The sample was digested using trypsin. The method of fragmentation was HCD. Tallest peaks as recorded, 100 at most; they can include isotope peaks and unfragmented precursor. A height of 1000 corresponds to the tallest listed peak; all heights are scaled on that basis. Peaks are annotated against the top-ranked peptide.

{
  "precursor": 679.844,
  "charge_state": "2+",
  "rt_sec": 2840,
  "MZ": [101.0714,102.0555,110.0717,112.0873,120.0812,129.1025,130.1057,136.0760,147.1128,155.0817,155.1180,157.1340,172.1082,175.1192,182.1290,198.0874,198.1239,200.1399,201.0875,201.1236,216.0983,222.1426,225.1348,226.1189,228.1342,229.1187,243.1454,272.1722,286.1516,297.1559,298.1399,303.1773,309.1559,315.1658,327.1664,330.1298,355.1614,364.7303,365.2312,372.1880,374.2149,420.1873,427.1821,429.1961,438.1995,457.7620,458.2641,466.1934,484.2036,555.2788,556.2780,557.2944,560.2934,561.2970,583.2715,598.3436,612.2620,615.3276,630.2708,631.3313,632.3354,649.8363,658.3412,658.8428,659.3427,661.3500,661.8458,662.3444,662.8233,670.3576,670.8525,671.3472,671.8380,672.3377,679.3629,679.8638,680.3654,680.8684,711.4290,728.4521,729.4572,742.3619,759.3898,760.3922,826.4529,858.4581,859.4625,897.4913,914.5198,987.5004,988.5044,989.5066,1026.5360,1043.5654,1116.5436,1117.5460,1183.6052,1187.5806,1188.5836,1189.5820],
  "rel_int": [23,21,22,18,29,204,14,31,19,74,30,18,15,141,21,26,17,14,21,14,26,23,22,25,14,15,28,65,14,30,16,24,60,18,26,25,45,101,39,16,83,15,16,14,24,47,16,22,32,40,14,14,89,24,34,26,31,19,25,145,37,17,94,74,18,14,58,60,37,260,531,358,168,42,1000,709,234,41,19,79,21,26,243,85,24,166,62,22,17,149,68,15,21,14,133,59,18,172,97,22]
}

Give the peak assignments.
y1 +R (175.1192), y2 +Q (303.1773), y3 +A (374.2149), y4 +W (560.2934), y5 +A (631.3313), y6 +Q (759.3898), y7 +V (858.4581), y8 +E (987.5004), y9 +E (1116.5436), y10 +A (1187.5806), b1 +(+43.01)-K (172.1082), b2 +A (243.1454), b3 +E (372.1880), y2-NH3 (286.1516), y6-NH3 (742.3619), b2-H2O (225.1348), b2-NH3 (226.1189), b3-NH3 (355.1614), b4-NH3 (484.2036), b5-NH3 (583.2715), AEE internal (330.1298), AEEV internal (429.1961), imm Q (101.0714), imm E (102.0555), imm R-NH3 (112.0873), y4 iso1 (561.2970), y5 iso1 (632.3354), y6 iso1 (760.3922), y7 iso1 (859.4625), y8 iso1 (988.5044), y8 iso2 (989.5066), y9 iso1 (1117.5460), y10 iso1 (1188.5836), y10 iso2 (1189.5820)

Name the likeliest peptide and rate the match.
(+43.01)-KAEEVQAWAQR
How sure: almost certain, 99%

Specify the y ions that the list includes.
y1, y2, y3, y4, y5, y6, y7, y8, y9 and y10.